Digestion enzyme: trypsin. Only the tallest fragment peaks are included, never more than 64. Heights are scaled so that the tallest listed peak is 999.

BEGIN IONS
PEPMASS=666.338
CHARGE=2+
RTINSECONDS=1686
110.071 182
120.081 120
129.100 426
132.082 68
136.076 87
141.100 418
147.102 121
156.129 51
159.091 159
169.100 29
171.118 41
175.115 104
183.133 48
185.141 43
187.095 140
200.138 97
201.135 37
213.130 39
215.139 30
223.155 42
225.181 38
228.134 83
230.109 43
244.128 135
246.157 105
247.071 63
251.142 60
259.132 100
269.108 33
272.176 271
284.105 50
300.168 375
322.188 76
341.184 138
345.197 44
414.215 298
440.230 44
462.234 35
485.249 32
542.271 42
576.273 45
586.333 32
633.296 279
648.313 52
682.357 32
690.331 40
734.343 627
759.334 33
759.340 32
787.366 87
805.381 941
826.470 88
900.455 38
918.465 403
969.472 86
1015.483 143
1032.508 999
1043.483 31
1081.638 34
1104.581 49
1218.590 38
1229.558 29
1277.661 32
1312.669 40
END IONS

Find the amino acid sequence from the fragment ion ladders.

The precursor at m/z 666.338 with charge 2+ has a neutral mass of 1330.661 Da.

y series, C-terminal end first, starting from the mass of water plus a proton (19.018):
y2 246.157: +227.139 = a gap (could be A + R, or L/I + N, or Q + V, in either order)
y4 462.234: +216.077 = a gap (could be C + L/I, or D + T, or E + S, in either order)
y5 576.273: +114.039 = N
y6 633.296: +57.023 = G
y7 734.343: +101.047 = T
y8 805.381: +71.038 = A
y9 918.465: +113.084 = L/I
y10 1032.508: +114.043 = N
y11 1218.590: +186.082 = W
The gap from the last y ion to the whole peptide (MH+) is 113.08, which corresponds to L/I

b series, N-terminal residue first, counted from a proton (1.007):
b2 300.168: +299.161 = a gap (could be L/I + W, in either order)
b3 414.215: +114.047 = N

What the steps support is LWNLATGN<gap 216.077><gap 227.139>; they leave the rest open. Leu and Ile weigh the same, so both are written L.

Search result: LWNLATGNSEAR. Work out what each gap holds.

The gap of 216.077 is SE, calculated 216.075.
The gap of 227.139 is AR, calculated 227.138.
Whole peptide: calculated 1330.663 Da, measured 1330.661.

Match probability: 99%
Fragment matches: 1032.508: y(10), 805.381: y(8), 734.343: y(7), 918.465: y(9), 300.168: b(2), 414.215: b(3), 633.296: y(6), 272.176: a(2), 159.091: imm(W), 1015.483: y(10)-NH3, 246.157: y(2), 200.138: int. NL-CO, 787.366: y(8)-H2O, 228.134: int. NL, 576.273: y(5), 900.455: y(9)-H2O, 1218.590: y(11), 462.234: y(4), 682.357: b(6)-NH3, 485.249: int. WNLA